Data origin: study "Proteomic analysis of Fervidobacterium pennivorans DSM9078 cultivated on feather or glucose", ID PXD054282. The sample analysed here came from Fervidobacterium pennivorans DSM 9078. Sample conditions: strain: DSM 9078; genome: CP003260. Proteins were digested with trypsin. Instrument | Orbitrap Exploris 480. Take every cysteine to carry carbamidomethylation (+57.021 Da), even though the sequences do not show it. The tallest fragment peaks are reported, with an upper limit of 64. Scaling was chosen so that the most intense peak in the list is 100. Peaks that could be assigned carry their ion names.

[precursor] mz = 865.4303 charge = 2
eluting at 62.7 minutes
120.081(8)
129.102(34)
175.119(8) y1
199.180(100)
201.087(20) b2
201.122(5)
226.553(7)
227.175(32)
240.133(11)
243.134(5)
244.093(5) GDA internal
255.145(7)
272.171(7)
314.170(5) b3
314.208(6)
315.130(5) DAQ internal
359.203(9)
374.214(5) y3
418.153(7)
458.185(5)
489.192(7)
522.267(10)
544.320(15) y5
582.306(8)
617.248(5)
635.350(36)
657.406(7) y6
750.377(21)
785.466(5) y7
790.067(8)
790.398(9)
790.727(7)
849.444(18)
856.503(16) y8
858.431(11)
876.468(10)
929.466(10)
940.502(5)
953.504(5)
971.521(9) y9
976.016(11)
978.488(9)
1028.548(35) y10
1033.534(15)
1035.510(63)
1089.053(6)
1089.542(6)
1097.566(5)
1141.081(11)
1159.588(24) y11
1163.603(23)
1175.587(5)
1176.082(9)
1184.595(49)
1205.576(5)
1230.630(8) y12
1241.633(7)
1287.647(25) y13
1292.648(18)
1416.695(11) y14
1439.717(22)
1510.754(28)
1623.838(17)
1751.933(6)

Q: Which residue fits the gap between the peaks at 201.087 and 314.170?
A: Observed difference: 113.083. Matching residue: leucine or isoleucine (L/I). Residue mass: 113.084.

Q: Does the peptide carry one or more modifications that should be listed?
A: No reportable modification.

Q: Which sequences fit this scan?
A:
1) AEIEGAMGDAQIGLQAR	high, 99%
Probable second peptide in the scan: IISSQDAQKLAFEKGEVDIYSPR, charge 3, m/z 865.45; its peaks: b2 227.175, y2 272.171, b3 314.208, y3 359.203, y4 522.267, y5 635.350, y6 750.377, y7 849.444, y8 978.488, y9 1035.510, y10 1163.603, y11 1292.648, y12 1439.717, y13 1510.754, y14 1623.838, y15 1751.933